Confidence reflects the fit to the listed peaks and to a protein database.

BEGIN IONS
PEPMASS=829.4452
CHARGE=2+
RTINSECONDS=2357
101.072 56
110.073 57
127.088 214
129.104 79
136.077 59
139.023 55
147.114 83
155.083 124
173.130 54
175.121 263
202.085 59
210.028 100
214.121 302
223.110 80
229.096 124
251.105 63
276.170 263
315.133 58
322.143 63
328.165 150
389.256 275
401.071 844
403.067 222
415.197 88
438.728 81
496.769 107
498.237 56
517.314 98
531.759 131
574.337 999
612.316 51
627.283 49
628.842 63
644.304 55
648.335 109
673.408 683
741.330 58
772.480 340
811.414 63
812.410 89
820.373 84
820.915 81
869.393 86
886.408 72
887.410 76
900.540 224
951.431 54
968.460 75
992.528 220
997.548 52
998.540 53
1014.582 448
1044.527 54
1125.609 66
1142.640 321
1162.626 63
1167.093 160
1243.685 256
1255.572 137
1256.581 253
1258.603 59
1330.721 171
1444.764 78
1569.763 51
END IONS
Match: VNNSTQNQVVGQLTR
ID confidence: very high
Mods: none; Molecular formula: C67H116N24O25; Mass error: +13.0 ppm; Intensity explained: 59%; Bonds covered: 13 of 14; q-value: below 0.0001; Source protein: Chromosome partition protein Smc (smc, A0AB35FXT8); Location: 917-931; Observed mass: 1656.876 Da
Annotated peaks:
ion	m/z
imm. Q	101.072
y1	175.121
int. NS	202.085
b2	214.121
int. NN	229.096
y2	276.170
b3	328.165
y3	389.256
b4	415.197
b5-H2O	498.237
y4	517.314
y5	574.337
b6-NH3	627.283
b6	644.304
y6	673.408
b7-NH3	741.330
y7	772.480
b8-NH3	869.393
b8	886.408
b8 isotope	887.410
y8	900.540
b9-NH3	968.460
y9-NH3	997.548
y9	1014.582
y10-NH3	1125.609
y10	1142.640
y11	1243.685
y12	1330.721
y13	1444.764

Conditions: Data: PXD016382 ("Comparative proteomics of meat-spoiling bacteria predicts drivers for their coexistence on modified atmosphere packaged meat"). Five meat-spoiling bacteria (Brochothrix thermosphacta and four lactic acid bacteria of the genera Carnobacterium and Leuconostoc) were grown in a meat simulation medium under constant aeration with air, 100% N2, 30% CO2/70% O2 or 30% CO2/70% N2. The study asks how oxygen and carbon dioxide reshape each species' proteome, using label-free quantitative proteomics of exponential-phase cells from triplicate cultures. Conditions of this sample: material: bacterial cells; medium: meat simulation medium; time: exponential growth phase. The protease here was trypsin. Acquisition details: instrument Q Exactive HF-X, fragmentation HCD.